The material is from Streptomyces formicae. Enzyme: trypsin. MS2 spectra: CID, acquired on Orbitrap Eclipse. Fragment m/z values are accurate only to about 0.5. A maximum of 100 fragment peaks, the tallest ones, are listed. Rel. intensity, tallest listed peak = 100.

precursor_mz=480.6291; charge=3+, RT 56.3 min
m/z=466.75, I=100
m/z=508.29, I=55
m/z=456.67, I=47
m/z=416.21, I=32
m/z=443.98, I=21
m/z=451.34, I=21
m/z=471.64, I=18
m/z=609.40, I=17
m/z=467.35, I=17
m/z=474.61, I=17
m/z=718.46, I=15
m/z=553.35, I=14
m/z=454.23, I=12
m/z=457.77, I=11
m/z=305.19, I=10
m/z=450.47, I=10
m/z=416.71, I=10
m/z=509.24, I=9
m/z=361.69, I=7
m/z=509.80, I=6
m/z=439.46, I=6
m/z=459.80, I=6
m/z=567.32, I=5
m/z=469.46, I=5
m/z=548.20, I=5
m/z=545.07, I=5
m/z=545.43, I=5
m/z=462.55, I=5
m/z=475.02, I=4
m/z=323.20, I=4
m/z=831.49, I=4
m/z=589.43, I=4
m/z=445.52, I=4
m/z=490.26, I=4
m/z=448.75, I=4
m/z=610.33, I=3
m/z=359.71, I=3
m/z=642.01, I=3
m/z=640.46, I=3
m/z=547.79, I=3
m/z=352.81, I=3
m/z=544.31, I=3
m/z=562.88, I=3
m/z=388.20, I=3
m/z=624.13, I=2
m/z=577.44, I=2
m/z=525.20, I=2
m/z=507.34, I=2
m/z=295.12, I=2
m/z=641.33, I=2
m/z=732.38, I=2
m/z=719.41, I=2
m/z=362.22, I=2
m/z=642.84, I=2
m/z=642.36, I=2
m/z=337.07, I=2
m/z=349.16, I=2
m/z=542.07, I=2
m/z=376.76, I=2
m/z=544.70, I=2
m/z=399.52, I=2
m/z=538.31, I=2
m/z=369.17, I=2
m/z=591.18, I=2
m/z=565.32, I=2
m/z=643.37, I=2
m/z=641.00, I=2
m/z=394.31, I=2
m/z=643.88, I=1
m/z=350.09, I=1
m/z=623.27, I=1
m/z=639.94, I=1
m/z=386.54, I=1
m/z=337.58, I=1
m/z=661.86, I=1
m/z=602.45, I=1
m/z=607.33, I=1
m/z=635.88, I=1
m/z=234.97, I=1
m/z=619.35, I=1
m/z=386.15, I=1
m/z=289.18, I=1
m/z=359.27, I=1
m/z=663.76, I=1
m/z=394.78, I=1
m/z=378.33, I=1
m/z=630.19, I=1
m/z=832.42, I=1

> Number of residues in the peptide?
It contains 9 residues.

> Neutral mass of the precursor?
Computed: 1438.865 Da. Method: (m/z − 1.00728) × 3.

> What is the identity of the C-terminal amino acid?
That is lysine (K).

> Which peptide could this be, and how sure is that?
(tmtpro)-AGGVEITGK(tmtpro)
Confidence: 0.99

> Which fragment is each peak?
305.19 = y3^2; 416.21 = b6^2; 451.34 = y1; 466.75 = b7^2; 474.61 = p-18^3; 508.29 = y2; 509.24 = y2 iso1; 589.43 = b4; 609.40 = y3; 610.33 = y3 iso1; 718.46 = b5; 719.41 = b5 iso1; 831.49 = b6; 832.42 = b6 iso1

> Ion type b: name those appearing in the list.
b4, b5, b6 and b7.

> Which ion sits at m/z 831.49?
m/z 831.49 is b6: the first 6 residues (AGGVEI), charge 1+.

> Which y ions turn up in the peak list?
y1, y2 and y3.